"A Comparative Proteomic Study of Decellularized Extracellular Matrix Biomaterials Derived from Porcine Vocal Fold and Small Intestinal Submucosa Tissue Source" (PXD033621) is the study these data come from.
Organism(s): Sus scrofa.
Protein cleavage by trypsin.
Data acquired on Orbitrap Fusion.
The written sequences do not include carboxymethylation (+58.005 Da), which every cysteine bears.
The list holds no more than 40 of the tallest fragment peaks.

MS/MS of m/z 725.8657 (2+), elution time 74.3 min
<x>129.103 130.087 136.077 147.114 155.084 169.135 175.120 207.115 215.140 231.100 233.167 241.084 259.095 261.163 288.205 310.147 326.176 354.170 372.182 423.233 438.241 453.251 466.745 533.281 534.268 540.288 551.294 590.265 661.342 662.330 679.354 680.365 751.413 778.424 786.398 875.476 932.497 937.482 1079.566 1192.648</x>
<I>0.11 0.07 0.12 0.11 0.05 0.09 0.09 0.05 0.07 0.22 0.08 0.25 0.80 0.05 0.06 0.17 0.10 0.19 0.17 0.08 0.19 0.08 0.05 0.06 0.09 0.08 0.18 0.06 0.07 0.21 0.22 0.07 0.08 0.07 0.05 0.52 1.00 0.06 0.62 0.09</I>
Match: EEIFGPVQQIM[+31.9898]K
Confidence: 90%
Modified residues: dioxidation on M11 | Precursor mass error: -0.4 ppm | Intensity explained: 87% | Cleavages seen: 11 of 11 | Observed mass: 1449.717 Da
Fragment annotation:
- y1-H2O, 129.103
- y1-NH3, 130.087
- y1, 147.114
- int(GP), 155.084
- a2, 231.100
- int(IF-CO), 233.167
- b2-H2O, 241.084
- b2, 259.095
- int(IF), 261.163
- y2, 310.147
- b3-H2O, 354.170
- b3, 372.182
- y3, 423.233
- y7 2+, 438.241
- int(PVQQ), 453.251
- y8 2+, 466.745
- y4-H2O, 533.281
- y4-NH3, 534.268
- y9 2+, 540.288
- y4, 551.294
- y11 2+, 661.342
- y5-NH3, 662.330
- y5, 679.354
- y6, 778.424
- y7, 875.476
- y8, 932.497
- y9, 1079.566
- y10, 1192.648